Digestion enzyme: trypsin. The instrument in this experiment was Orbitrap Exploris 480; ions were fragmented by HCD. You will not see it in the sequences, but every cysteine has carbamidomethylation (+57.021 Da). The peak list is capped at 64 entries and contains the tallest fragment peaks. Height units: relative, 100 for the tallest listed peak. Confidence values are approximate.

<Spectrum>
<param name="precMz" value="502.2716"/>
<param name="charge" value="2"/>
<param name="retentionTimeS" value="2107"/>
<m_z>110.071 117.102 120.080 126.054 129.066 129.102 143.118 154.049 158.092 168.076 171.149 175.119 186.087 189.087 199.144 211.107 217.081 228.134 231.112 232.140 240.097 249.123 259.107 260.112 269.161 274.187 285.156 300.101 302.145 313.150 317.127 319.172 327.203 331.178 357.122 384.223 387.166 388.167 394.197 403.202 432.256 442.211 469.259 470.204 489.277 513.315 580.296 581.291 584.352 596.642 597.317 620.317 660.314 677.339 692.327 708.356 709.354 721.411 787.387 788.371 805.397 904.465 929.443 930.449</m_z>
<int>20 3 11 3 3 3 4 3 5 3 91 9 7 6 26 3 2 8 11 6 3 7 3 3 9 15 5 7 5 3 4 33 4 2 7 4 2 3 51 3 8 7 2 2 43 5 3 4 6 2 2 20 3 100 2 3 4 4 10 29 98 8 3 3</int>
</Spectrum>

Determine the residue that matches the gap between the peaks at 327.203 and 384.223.
The separation is 57.020, consistent with glycine (G) at residue mass 57.021.

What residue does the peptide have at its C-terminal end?
R = arginine.

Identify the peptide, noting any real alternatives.
VVQGMGISGR
Probability: 0.99

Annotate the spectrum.
y1 +R (175.12); y2 +G (232.14); y3 +S (319.17); y4 +I (432.26); y5 +G (489.28); y6 +M (620.32); y7 +G (677.34); y8 +Q (805.40); y8 2+ (403.20); y9 +V (904.47); b2 +VV (199.14); b3 +Q (327.20); b4 +G (384.22); y1-NH3 (158.09); y3-NH3 (302.15); y7-NH3 (660.31); y8-H2O (787.39); y8-NH3 (788.37); y8-H2O 2+ (394.20); a2 (171.15); int. QG (186.09); int. VQ (228.13); int. VQG (285.16); int. QGM (317.13)

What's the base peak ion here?
The ion at m/z 677.339 is y7, corresponding to the last 7 residues (GMGISGR), charge 1+.